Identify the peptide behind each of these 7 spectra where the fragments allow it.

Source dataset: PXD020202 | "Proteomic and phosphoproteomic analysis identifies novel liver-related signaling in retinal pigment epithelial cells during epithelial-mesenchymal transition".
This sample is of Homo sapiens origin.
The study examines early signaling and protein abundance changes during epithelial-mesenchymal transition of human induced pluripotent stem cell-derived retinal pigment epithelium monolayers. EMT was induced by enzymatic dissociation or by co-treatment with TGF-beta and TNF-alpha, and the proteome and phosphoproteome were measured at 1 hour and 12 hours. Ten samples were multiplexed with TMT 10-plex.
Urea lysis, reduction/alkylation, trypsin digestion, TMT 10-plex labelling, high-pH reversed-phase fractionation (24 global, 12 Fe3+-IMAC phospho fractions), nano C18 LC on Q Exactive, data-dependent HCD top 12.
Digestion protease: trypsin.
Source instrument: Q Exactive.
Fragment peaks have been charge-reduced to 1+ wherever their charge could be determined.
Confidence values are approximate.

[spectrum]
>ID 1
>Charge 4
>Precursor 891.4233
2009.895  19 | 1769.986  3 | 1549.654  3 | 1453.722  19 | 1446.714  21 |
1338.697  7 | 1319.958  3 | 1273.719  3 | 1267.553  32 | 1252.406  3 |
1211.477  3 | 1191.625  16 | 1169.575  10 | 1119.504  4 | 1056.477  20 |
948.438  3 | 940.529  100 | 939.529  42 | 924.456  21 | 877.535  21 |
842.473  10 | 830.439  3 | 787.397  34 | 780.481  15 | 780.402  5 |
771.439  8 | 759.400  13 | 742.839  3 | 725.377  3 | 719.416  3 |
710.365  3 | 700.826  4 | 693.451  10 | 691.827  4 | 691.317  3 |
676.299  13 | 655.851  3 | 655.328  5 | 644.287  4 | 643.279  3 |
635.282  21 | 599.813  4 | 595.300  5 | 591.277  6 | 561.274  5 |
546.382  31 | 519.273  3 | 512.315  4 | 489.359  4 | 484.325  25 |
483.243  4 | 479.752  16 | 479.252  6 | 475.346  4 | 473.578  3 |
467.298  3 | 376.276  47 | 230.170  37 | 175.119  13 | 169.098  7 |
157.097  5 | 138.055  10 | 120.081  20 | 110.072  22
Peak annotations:
| m/z | ion |
|---|---|
| 376.276 | y1 |
| 489.359 | y2 |
| 546.382 | y3 |
| 693.451 | y4 |
| 780.481 | y5 |
| 877.535 | y6 |
| 561.274 | b3 |
| 676.299 | b4 |
| 1191.625 | b7 |
| 1338.697 | b8 |
| 1453.722 | b9 |
| 948.438 | b13-NH3 2+ |
| 2009.895 | b14-H2O |
| 120.081 | immonium F |
| 230.170 | cleaved tag |
Shortlist:
1. [+229.1629]-SEDDSAK[+229.1629]FDSNEEDSASVFS[+79.9663]PSFGLK[+229.1629]	low
2. [+229.1629]-SEDDSAK[+229.1629]FDS[+79.9663]NEEDSASVFSPSFGLK[+229.1629]	very low
3. [+229.1629]-SEDDSAK[+229.1629]FDSNEEDSAS[+79.9663]VFSPSFGLK[+229.1629]	very low
4. [+229.1629]-SEDDSAK[+229.1629]FDSNEEDS[+79.9663]ASVFSPSFGLK[+229.1629]	very low
Too few site-determining ions to place the modification firmly.

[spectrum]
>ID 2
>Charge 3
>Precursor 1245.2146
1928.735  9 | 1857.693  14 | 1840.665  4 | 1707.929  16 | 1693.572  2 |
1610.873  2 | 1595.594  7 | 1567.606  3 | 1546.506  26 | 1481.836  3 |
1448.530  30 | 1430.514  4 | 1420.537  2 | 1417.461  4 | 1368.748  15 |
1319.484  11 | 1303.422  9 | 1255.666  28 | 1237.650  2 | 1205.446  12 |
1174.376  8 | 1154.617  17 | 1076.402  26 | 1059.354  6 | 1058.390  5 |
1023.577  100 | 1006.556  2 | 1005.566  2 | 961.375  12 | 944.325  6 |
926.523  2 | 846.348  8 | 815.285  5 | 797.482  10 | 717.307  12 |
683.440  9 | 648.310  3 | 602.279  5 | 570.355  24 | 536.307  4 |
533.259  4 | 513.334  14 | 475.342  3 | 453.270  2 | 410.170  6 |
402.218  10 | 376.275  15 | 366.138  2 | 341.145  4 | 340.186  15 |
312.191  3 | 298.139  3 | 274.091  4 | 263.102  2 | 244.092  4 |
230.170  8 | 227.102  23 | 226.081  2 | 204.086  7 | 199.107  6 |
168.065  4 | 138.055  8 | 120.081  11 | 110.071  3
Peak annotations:
| m/z | ion |
|---|---|
| 376.275 | y1 |
| 513.334 | y2 |
| 570.355 | y3 |
| 683.440 | y4 |
| 797.482 | y5 |
| 926.523 | y6 |
| 1023.577 | y7 |
| 1154.617 | y8 |
| 1255.666 | y9 |
| 1368.748 | y10 |
| 1481.836 | y11 |
| 1610.873 | y12 |
| 1707.929 | y13 |
| 402.218 | b2 |
| 533.259 | b3 |
| 815.285 | b5 |
| 944.325 | b6 |
| 1059.354 | b7 |
| 1174.376 | b8 |
| 1303.422 | b9 |
| 1417.461 | b10 |
| 1546.506 | b11 |
| 1693.572 | b12 |
| 1005.566 | y7-H2O |
| 1006.556 | y7-NH3 |
| 1237.650 | y9-H2O |
| 602.279 | b4-H3PO4 |
| 717.307 | b5-H3PO4 |
| 846.348 | b6-H3PO4 |
| 961.375 | b7-H3PO4 |
| 1076.402 | b8-H3PO4 |
| 1205.446 | b9-H3PO4 |
| 1319.484 | b10-H3PO4 |
| 1448.530 | b11-H3PO4 |
| 1595.594 | b12-H3PO4 |
| 1857.693 | b14-H3PO4 |
| 1928.735 | b15-H3PO4 |
| 199.107 | internal PE-CO |
| 226.081 | internal EN-H2O |
| 227.102 | internal PE |
| 244.092 | internal EN |
| 263.102 | internal FD |
| 298.139 | internal APE |
| 340.186 | internal PEI |
| 341.145 | internal PEN |
| 410.170 | internal FFD |
| 453.270 | internal PEII |
| 648.310 | internal PENLGH |
| 110.071 | immonium H |
| 120.081 | immonium F |
| 230.170 | cleaved tag |
Shortlist:
1. [+229.1629]-GDMS[+79.9663]DEDDENEFFDAPEIITMPENLGHK[+229.1629]	high

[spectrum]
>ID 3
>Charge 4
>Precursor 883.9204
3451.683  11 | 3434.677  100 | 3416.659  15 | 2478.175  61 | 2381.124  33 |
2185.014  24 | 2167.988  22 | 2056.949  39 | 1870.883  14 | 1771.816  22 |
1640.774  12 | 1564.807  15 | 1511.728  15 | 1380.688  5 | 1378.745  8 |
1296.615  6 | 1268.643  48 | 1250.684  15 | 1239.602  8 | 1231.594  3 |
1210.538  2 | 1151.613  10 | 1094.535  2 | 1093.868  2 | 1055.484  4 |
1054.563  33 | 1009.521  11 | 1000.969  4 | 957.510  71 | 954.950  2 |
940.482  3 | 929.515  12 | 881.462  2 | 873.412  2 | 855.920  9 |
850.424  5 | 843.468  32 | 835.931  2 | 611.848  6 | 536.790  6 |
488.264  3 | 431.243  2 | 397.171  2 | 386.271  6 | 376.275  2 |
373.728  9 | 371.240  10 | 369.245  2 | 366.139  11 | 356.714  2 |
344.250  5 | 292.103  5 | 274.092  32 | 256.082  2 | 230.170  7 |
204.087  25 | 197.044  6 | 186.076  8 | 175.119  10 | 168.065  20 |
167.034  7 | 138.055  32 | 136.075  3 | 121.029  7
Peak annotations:
| m/z | ion |
|---|---|
| 175.119 | y1 |
| 371.240 | y3 |
| 356.714 | y6 2+ |
| 1268.643 | y12 |
| 1511.728 | y15 |
| 1640.774 | y16 |
| 1771.816 | y17 |
| 1870.883 | y18 |
| 2056.949 | y20 |
| 2185.014 | y21 |
| 2381.124 | y23 |
| 2478.175 | y24 |
| 1239.602 | y24 2+ |
| 1296.615 | y25 2+ |
| 386.271 | b1 |
| 1055.484 | b6 |
| 881.462 | y8-NH3 |
| 1009.521 | y10-NH3 |
| 2167.988 | y21-NH3 |
| 843.468 | b5-H3PO4 |
| 957.510 | b6-H3PO4 |
| 1054.563 | b7-H3PO4 |
| 1151.613 | b8-H3PO4 |
| 1250.684 | b9-H3PO4 |
| 1378.745 | b10-H3PO4 |
| 1564.807 | b12-H3PO4 |
| 136.075 | immonium Y |
| 230.170 | cleaved tag |
Shortlist:
1. [+229.1629]-RPQYS[+79.9663]NPPVQGEVMEGADNQGAGEQGRPVR	high

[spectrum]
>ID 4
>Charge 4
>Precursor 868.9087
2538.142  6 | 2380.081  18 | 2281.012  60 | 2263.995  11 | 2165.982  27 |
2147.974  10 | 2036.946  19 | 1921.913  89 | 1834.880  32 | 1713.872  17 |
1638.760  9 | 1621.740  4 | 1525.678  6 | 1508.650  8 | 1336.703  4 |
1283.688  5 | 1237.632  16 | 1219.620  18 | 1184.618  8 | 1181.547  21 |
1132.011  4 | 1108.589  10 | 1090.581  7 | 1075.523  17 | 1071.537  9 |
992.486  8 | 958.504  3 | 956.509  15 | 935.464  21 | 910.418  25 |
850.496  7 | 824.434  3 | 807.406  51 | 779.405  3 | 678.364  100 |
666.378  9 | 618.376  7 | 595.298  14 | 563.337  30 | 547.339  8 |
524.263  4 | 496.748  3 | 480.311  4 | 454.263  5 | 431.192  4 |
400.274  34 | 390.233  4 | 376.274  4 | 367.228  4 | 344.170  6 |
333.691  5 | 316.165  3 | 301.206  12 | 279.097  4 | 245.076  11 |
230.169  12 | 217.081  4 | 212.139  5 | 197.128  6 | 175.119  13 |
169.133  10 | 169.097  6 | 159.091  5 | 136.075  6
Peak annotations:
| m/z | ion |
|---|---|
| 175.119 | y1 |
| 524.263 | y3 |
| 595.298 | y4 |
| 910.418 | y6 |
| 1181.547 | y8 |
| 1525.678 | y11 |
| 1921.913 | y15 |
| 2036.946 | y16 |
| 2165.982 | y17 |
| 2281.012 | y18 |
| 2380.081 | y19 |
| 2538.142 | y21 |
| 301.206 | b1 |
| 400.274 | b2 |
| 563.337 | b3 |
| 678.364 | b4 |
| 807.406 | b5 |
| 935.464 | b6 |
| 992.486 | b7 |
| 344.170 | y2-NH3 |
| 1508.650 | y11-NH3 |
| 1621.740 | y12-NH3 |
| 2147.974 | y17-H2O |
| 2263.995 | y18-NH3 |
| 1132.011 | y18-H2O 2+ |
| 1075.523 | b8-H2O |
| 169.133 | internal PV-CO |
| 197.128 | internal PV |
| 217.081 | internal DE-CO |
| 245.076 | internal DE |
| 279.097 | internal YD |
| 136.075 | immonium Y |
| 159.091 | immonium W |
| 230.169 | cleaved tag |
Shortlist:
1. [+229.1629]-AVYDEQGTVDEDSPVLTQDRDWEAYWR	high

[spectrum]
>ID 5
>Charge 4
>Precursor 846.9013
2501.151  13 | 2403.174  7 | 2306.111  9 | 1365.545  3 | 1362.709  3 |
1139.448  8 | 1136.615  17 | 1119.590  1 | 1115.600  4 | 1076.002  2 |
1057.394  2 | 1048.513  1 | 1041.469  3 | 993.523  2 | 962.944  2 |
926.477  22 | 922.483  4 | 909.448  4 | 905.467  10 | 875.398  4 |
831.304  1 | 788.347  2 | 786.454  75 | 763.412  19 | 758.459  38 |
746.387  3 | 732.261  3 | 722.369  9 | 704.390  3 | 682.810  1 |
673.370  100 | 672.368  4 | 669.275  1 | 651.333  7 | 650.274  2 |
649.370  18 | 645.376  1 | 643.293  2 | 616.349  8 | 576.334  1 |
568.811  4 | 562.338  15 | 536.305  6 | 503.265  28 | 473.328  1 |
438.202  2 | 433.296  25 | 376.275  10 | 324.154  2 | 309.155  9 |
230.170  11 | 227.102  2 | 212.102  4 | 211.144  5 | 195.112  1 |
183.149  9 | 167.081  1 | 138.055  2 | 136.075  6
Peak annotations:
| m/z | ion |
|---|---|
| 376.275 | y1 |
| 433.296 | y2 |
| 562.338 | y3 |
| 649.370 | y4 |
| 763.412 | y5 |
| 926.477 | y6 |
| 1136.615 | y8 |
| 568.811 | y8 2+ |
| 1362.709 | y10 |
| 503.265 | b3 |
| 616.349 | b4 |
| 673.370 | b5 |
| 786.454 | b6 |
| 746.387 | y5-NH3 |
| 909.448 | y6-NH3 |
| 1119.590 | y8-NH3 |
| 2501.151 | y20-H3PO4 |
| 962.944 | b16-H3PO4 2+ |
| 1076.002 | b18-H3PO4 2+ |
| 645.376 | a5 |
| 758.459 | a6 |
| 183.149 | internal IP-CO |
| 195.112 | internal PP |
| 211.144 | internal IP |
| 212.102 | internal PN |
| 227.102 | internal PE |
| 309.155 | internal PPN |
| 324.154 | internal PEP |
| 650.274 | internal PPNPED |
| 136.075 | immonium Y |
| 230.170 | cleaved tag |
Shortlist:
1. [+229.1629]-TGDLGIPPNPEDRS[+79.9663]PS[+79.9663]PEPIYNSEGK[+229.1629]	fairly high

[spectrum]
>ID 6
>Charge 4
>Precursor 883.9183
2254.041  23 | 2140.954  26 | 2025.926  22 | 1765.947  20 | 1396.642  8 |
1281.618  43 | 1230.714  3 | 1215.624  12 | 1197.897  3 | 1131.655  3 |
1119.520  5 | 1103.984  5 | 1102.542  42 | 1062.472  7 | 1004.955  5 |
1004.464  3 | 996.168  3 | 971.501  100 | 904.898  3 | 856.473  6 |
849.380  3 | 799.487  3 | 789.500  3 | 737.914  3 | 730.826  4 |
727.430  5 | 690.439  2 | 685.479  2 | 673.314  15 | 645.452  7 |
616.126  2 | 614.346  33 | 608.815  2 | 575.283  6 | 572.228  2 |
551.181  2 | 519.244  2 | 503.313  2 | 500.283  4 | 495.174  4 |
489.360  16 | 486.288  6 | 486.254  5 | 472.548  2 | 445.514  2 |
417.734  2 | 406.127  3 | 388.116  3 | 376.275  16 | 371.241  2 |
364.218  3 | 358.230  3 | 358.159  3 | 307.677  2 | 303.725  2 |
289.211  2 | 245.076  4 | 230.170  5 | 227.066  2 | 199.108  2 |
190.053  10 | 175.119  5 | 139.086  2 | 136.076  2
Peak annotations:
| m/z | ion |
|---|---|
| 175.119 | y1 |
| 673.314 | y10 2+ |
| 730.826 | y11 2+ |
| 358.230 | b1 |
| 486.288 | b2 |
| 614.346 | b3 |
| 727.430 | b4 |
| 856.473 | b5 |
| 971.501 | b6 |
| 1102.542 | b7 |
| 1215.624 | b8 |
| 371.241 | y3-CH4SO |
| 500.283 | y4-CH4SO |
| 1281.618 | y10-CH4SO |
| 1396.642 | y11-CH4SO |
| 2025.926 | y16-CH4SO |
| 2140.954 | y17-CH4SO |
| 2254.041 | y18-CH4SO |
| 227.066 | internal ED-H2O |
| 245.076 | internal ED |
| 358.159 | internal LED |
| 230.170 | cleaved tag |
Shortlist:
1. [+229.1629]-QQQLEDMIIDSLQWDDHREETEELM[+15.9949]R	fairly high

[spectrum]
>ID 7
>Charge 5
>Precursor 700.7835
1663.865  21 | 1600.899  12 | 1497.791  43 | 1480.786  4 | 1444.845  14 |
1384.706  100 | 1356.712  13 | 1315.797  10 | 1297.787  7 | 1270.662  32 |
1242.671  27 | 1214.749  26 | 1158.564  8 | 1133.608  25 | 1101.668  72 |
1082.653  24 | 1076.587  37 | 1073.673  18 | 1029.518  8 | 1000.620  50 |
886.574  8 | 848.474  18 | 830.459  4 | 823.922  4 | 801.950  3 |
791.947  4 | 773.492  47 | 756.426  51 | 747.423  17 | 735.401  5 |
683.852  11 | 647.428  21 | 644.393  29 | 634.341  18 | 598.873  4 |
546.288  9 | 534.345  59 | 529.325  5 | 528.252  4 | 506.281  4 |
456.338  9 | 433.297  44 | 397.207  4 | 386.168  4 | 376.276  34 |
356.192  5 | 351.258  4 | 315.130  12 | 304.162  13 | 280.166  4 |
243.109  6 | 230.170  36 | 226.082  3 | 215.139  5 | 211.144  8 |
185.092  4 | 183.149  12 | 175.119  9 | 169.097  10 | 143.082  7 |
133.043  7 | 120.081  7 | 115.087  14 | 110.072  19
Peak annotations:
| m/z | ion |
|---|---|
| 175.119 | y1 |
| 304.162 | y2 |
| 546.288 | y4 |
| 756.426 | y6 |
| 1029.518 | y9 |
| 1158.564 | y10 |
| 773.492 | b3 |
| 886.574 | b4 |
| 1000.620 | b5 |
| 1101.668 | b6 |
| 1214.749 | b7 |
| 1315.797 | b8 |
| 1444.845 | b9 |
| 598.873 | b7-H2O 2+ |
| 1297.787 | b8-H2O |
| 1600.899 | b11-H2O |
| 1073.673 | a6 |
| 115.087 | internal AA-CO |
| 143.082 | internal AA |
| 183.149 | internal PI-CO |
| 211.144 | internal PI |
| 215.139 | internal TI |
| 243.109 | internal QN |
| 356.192 | internal LQN |
| 230.170 | cleaved tag |
Shortlist:
1. [+229.1629]-K[+229.1629]ADLNTITESSAALQNLIEGSEPILEER	high